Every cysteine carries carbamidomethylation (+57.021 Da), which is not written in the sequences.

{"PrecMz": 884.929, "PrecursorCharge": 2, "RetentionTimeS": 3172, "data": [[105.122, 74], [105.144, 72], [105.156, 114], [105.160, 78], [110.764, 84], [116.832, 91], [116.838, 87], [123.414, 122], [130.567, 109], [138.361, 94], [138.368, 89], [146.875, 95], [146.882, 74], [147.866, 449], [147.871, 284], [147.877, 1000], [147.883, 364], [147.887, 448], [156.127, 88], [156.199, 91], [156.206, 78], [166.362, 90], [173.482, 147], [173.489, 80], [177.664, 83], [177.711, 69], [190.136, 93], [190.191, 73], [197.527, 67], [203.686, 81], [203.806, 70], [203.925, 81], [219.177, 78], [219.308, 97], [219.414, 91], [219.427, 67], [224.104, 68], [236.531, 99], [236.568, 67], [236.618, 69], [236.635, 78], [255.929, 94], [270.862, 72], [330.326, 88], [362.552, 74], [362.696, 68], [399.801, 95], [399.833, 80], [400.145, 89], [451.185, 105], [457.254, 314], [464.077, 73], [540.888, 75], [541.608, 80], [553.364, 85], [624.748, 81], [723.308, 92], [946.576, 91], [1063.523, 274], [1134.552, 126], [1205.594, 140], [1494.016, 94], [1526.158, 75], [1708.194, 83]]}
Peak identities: {"457.25": "y4", "1063.52": "y10", "1134.55": "y11", "1205.59": "y12", "451.19": "b4"}
Ranked matches:
1) YTGEIAAGDFSTVPQGR [high]
Modifications: none | Elemental formula: C77H117N21O27 | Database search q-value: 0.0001 | Observed mass: 1767.843 Da

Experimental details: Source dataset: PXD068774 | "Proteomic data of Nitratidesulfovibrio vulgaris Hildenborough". The sample was prepared from Nitratidesulfovibrio vulgaris str. Hildenborough. Conditions of this sample: strain: Hildenborough DSM 644; material: whole cell pellet; treatment: no sulfamethoxazole; dose: 0 µM; medium: hydrogen, acetate, sulfate; time: day 31, late stationary phase; extract: tryptic digest of crude extract. The digesting enzyme was trypsin. Instrument: Orbitrap Fusion (fragmentation by HCD).